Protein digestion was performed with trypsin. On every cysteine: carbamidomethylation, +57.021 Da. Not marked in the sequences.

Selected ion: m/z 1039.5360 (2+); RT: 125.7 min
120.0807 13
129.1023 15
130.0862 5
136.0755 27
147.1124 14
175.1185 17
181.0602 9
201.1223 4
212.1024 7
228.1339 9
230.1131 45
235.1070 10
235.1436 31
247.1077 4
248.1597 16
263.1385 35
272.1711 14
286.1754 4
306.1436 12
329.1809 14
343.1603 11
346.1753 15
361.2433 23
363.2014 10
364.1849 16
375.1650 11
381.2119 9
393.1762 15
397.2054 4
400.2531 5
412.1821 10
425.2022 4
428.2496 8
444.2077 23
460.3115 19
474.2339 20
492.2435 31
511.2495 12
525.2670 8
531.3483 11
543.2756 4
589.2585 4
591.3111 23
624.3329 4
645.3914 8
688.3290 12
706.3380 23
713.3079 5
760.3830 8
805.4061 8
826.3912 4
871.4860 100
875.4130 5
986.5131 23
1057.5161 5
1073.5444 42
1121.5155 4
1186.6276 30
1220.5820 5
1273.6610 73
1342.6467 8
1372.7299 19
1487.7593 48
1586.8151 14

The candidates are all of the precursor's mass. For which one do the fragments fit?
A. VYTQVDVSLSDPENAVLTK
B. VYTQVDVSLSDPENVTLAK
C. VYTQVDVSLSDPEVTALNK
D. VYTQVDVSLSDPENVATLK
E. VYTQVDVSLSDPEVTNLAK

A

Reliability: very high, 99%
Assignments:
871.4860,y8
1273.6610,y12
1487.7593,y14
230.1131,int. TQ
1073.5444,y10
263.1385,b2
235.1436,a2
492.2435,b4
1186.6276,y11
136.0755,imm(Y)
706.3380,b6
591.3111,b5
986.5131,y9
361.2433,y3
444.2077,int. TQVD
474.2339,b4-H2O
1372.7299,y13
460.3115,y4
248.1597,y2
364.1849,b3
393.1762,int. YTQ
346.1753,b3-H2O
129.1023,y1-H2O
329.1809,int. TQV
147.1124,y1
1586.8151,y15
511.2495,int. PENAV
688.3290,b6-H2O
343.1603,int. QVD
375.1650,int. YTQ-H2O
531.3483,y5
412.1821,int. PENA
228.1339,int. QV
805.4061,b7
645.3914,y6
212.1024,int. TQ-H2O
875.4130,b8-NH3
130.0862,y1-NH3
201.1223,int. SL
624.3329,int. PENAVL